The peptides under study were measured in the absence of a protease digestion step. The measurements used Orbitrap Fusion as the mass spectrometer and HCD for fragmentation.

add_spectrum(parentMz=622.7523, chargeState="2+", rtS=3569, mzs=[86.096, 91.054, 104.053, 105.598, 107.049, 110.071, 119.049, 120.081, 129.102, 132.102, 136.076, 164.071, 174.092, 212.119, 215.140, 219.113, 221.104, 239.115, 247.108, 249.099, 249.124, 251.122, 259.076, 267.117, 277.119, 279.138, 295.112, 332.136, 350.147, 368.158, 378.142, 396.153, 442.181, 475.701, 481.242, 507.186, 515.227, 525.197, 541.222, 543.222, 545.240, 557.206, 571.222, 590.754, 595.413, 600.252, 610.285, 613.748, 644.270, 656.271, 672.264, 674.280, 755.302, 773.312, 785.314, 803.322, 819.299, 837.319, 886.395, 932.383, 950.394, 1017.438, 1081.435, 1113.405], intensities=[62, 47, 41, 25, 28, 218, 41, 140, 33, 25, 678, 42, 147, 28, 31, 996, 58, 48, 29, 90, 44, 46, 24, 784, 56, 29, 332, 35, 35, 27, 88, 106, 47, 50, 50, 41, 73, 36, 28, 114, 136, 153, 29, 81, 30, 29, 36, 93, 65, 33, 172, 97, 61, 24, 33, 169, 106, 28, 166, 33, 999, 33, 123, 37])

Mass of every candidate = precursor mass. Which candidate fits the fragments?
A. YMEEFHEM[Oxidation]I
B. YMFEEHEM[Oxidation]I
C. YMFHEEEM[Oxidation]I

Answer: B
The counts of b and y ions that match are 11 for A, 15 for B and 12 for C.

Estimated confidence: confident, 99%
Peak assignments: 86.096 imm L/I | 104.053 imm M | 110.071 imm H | 120.081 imm F | 132.102 y1 | 136.076 imm Y | 215.140 y2-CH4SO | 249.124 int FE-CO | 267.117 a2 | 277.119 int FE | 279.138 y2 | 295.112 b2 | 378.142 int EEH-H2O | 396.153 int EEH | 442.181 b3 | 475.701 y7 2+ | 481.242 y4-CH4SO | 525.197 int EEHE | 541.222 y8 2+ | 543.222 int FEEH | 545.240 y4 | 557.206 b8 2+ | 571.222 b4 | 590.754 p-CH4SO 2+ | 610.285 y5-CH4SO | 613.748 p-H2O 2+ | 656.271 y5-H2O | 674.280 y5 | 785.314 y6-H2O | 803.322 y6 | 837.319 b6 | 886.395 y7-CH4SO | 932.383 y7-H2O | 950.394 y7 | 1017.438 y8-CH4SO | 1081.435 y8 | 1113.405 b8